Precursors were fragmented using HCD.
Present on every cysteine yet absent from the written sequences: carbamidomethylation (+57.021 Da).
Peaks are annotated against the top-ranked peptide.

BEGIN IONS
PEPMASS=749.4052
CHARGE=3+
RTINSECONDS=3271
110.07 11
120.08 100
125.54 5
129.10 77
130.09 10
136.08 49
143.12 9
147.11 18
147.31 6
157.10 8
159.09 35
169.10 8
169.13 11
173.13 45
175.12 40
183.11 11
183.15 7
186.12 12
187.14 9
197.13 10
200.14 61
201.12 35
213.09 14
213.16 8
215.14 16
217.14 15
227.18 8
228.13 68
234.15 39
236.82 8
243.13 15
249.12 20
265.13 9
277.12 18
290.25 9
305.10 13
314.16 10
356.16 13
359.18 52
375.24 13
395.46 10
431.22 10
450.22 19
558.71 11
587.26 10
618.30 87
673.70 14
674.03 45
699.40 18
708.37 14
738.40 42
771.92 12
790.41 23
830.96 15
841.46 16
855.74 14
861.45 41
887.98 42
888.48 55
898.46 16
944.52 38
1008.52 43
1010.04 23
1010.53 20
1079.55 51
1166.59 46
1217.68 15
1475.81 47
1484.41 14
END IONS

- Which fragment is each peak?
  175.12 -> y1 | 375.24 -> y3 | 790.41 -> y7 | 861.45 -> y8 | 431.22 -> y8 2+ | 1008.52 -> y9 | 1079.55 -> y10 | 1166.59 -> y11 | 1475.81 -> y14 | 738.40 -> y14 2+ | 830.96 -> y16 2+ | 887.98 -> y17 2+ | 944.52 -> y18 2+ | 1010.04 -> y19 2+ | 673.70 -> y19 3+ | 228.13 -> b2 | 359.18 -> b3 | 200.14 -> a2 | 169.13 -> internal-PV-CO | 173.13 -> internal-IS-CO | 183.11 -> internal-IS-H2O | 186.12 -> internal-GK | 197.13 -> internal-PV | 201.12 -> internal-IS | 213.16 -> internal-VI | 120.08 -> imm. F | 888.48 -> y17 2+ isotope

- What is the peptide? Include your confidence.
  #1 NLMLNGKPVISAFAGDKDVTR (confident)